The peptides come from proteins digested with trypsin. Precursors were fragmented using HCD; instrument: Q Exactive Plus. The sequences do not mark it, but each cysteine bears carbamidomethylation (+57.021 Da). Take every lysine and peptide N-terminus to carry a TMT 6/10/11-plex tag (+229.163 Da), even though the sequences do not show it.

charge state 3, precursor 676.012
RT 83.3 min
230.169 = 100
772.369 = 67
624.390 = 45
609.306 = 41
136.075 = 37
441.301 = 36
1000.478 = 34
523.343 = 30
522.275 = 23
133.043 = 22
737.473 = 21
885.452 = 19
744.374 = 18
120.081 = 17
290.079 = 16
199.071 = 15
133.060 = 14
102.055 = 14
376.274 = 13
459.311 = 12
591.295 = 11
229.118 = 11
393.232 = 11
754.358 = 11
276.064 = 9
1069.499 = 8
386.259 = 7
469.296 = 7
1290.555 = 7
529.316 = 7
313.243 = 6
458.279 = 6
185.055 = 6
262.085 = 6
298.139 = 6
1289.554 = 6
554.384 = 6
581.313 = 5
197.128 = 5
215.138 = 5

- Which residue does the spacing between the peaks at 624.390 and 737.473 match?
  The gap amounts to 113.083; the matching residue is leucine or isoleucine (L/I) at residue mass 113.084.

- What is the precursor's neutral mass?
  The expression (m/z − 1.00728) × 3 evaluates to 2025.014 Da.

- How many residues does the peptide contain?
  Residues: 12.

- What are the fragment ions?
  cleaved tag = 230.169; b4 = 772.369; y3 = 624.390; b3 = 609.306; immonium Y = 136.075; int. TK-H2O = 441.301; b6 = 1000.478; y2 = 523.343; b2 = 522.275; immonium C(cam) = 133.043; y4 = 737.473; b5 = 885.452; a4 = 744.374; immonium F = 120.081; int. CE = 290.079; immonium E = 102.055; int. TK = 459.311; b3-H2O = 591.295; int. LD = 229.118; b1 = 393.232; b4-H2O = 754.358; int. DC = 276.064; b8 isotope = 1290.555; int. CE-CO = 262.085; b8 = 1289.554; a3 = 581.313; int. LT-H2O = 197.128; int. LT = 215.138

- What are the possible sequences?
  YESYLDCELTKF
Confidence: confident, 99%